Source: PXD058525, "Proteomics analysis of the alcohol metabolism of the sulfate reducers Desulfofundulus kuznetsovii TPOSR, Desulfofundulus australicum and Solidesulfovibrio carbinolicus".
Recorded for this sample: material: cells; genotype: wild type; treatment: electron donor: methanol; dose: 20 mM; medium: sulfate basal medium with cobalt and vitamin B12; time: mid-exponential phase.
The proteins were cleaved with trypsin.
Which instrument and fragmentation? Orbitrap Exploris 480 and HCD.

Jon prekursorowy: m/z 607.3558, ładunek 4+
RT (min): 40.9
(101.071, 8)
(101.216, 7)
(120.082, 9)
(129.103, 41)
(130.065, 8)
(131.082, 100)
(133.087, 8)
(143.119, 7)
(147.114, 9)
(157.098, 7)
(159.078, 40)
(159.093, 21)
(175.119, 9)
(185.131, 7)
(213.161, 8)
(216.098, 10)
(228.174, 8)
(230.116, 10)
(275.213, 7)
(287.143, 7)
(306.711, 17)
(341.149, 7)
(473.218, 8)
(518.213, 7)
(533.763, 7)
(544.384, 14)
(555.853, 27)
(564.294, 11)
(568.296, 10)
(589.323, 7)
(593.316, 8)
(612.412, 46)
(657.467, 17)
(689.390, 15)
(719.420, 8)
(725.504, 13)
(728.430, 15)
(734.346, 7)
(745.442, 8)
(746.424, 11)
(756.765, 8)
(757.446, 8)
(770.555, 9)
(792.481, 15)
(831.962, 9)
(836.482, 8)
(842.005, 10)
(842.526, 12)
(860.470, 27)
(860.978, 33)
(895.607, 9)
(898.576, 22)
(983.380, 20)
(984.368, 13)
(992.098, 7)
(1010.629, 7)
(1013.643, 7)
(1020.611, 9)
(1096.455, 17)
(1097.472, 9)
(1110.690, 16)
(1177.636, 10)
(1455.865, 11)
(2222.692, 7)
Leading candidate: SAGATGWIVKPFTPDQLLAVVKK
Confidence in the match: near certain, 99%
Mods: none
Chemical formula: C114H184N28O30
Theoretical neutral mass: 2425.3733 Da
Error: +8.6 ppm
Cleavages seen: 12 of 22
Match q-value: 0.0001
From protein: Response regulator (C3Y92_08805, A0A4P6HQ40)
Protein positions: 95-117
Residues the ladder does not order: S1-A2, A4-I8, P11-T13, D15-Q16, A19-V21
Peak labels:
a(2)	131.082
y(1)-H2O	129.103
b(2)	159.078
y(10)++	555.853
imm W	159.093
y(6)	657.467
y(10)	1110.690
y(13)++	728.430
y(14)++	792.481
y(5)	544.384
y(13)	1455.865
b(3)	216.098
internal GAT	230.116
y(15)++	842.005
y(1)	147.114
imm F	120.082
y(7)	770.555
y(13)-H2O++	719.420
y(21)+++	756.765
imm Q	101.071
internal PDQ	341.149
y(2)	275.213
y(9)	1013.643